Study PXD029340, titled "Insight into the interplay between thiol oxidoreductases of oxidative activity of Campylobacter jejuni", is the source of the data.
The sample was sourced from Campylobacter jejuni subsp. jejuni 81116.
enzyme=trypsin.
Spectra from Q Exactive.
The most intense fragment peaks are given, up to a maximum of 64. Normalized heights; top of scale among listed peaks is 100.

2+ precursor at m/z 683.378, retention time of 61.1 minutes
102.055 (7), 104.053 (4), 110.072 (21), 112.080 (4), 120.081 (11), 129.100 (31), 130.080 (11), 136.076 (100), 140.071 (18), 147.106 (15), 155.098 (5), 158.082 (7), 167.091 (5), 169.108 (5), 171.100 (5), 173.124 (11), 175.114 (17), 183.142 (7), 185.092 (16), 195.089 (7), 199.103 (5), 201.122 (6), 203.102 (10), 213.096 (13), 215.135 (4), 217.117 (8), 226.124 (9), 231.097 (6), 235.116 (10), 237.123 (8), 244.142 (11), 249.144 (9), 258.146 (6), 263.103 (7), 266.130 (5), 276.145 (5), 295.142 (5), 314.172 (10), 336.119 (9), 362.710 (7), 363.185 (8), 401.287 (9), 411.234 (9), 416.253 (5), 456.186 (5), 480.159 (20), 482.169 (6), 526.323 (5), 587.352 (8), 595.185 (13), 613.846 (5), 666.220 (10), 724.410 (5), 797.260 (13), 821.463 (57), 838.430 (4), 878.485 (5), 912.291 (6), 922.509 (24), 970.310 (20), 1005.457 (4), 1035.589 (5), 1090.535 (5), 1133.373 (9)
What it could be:
- VGSSITPHADILR (0.99)
Elemental formula: C59H100N18O19
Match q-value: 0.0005
Identified fragments:
401.29: y3
587.35: y5
724.41: y6
362.71: y6++
821.46: y7
411.23: y7++
922.51: y8
1035.59: y9
129.10: a2
110.07: immonium H